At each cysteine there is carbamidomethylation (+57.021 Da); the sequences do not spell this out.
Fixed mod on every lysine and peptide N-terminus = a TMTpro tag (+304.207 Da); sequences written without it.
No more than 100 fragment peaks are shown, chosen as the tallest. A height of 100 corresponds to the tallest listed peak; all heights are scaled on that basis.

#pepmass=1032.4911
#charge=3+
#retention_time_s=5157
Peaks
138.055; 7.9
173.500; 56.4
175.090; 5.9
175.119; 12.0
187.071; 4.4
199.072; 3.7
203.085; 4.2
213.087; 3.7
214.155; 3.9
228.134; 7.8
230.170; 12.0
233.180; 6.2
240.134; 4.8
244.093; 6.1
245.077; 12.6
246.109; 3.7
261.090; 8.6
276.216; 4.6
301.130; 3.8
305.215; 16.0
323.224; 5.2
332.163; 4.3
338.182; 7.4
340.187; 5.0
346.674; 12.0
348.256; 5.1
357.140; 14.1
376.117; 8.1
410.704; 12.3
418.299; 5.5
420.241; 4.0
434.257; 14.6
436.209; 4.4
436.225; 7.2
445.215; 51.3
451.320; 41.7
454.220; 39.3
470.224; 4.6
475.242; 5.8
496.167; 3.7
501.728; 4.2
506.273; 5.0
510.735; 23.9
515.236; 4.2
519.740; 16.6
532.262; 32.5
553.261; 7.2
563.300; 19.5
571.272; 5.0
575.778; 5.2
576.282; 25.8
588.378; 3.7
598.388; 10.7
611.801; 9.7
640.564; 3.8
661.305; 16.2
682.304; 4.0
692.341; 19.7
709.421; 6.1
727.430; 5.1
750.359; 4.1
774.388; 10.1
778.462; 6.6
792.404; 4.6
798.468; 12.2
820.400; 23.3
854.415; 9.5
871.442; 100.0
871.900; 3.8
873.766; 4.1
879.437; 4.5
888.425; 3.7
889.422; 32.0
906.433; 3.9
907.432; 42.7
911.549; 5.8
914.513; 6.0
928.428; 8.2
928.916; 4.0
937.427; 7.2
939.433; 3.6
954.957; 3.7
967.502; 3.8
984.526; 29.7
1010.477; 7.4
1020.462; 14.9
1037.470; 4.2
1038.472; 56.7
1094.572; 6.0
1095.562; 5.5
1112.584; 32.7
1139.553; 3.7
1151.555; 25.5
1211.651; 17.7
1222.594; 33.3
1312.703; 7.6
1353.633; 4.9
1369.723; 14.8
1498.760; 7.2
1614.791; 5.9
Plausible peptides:
1. EEEQSMLAMEDEGTVQLPLEGHYR | 99%
Mods: only the fixed ones
Chemical formula: C125[13C]7H208N32[15N]2O47S2
Error: -1.1 ppm
Intensity explained: 62%
Protein match: Sodium-driven chloride bicarbonate exchanger (Slc4a10, Q80ZA5)
Residues: 1052-1075
Precursor neutral mass: 3094.451 Da
Residues whose order the peaks leave open: E10-D11
What each peak is: {"y1+ +R": 175.119, "y2+ +Y": 338.182, "y3+ +H": 475.242, "y4+ +G": 532.262, "y5+ +E": 661.305, "y6+ +L": 774.388, "y7+ +P": 871.442, "y7++": 436.225, "y8+ +L": 984.526, "y9+ +Q": 1112.584, "y10+ +V": 1211.651, "y11+ +T": 1312.703, "y12+ +G": 1369.723, "y13+ +E": 1498.760, "b1+ +E": 434.257, "b2+ +E": 563.300, "b3+ +E": 692.341, "b4+ +Q": 820.400, "b5+ +S": 907.432, "b6+ +M": 1038.472, "b7+ +L": 1151.555, "b8+ +A": 1222.594, "b9+ +M": 1353.633, "y4-NH3+": 515.236, "y7-NH3+": 854.415, "y8-NH3+": 967.502, "y9-H2O+": 1094.572, "y9-NH3+": 1095.562, "y16-H2O++": 928.428, "b5-H2O+": 889.422, "b6-H2O+": 1020.462, "a4+": 792.404, "a5+": 879.437, "a6+": 1010.477, "internal AM-CO": 175.090, "internal EG": 187.071, "internal AM": 203.085, "internal VQ": 228.134, "internal ED": 245.077, "internal ME": 261.090, "internal HY": 301.130, "internal SML": 332.163, "internal PLE": 340.187, "internal MED": 376.117, "internal LAME": 445.215, "intact tag": 305.215}

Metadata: Sample from Rattus norvegicus. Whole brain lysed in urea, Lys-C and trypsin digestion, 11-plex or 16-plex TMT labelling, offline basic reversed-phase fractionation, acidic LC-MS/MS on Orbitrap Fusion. Sample details: material: whole brain. Enzyme: trypsin. Instrument = Orbitrap Fusion; fragmentation = HCD.